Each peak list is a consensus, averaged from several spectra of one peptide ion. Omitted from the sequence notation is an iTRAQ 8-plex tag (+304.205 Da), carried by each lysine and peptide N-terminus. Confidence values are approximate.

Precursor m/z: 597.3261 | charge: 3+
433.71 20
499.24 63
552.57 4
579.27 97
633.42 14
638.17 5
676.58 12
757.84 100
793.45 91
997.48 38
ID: SDLYTLVDGFVTR
Confidence: 60%
What each peak is: 433.71 (b5-H2O++), 499.24 (b6++), 579.27 (y5), 633.42 (y11-H2O++), 757.84 (b11++), 793.45 (y7), 997.48 (b6)

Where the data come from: Sample from Arabidopsis thaliana. For these spectra the fragmentation method was CID. Expect fragment mass errors of up to 0.5 m/z.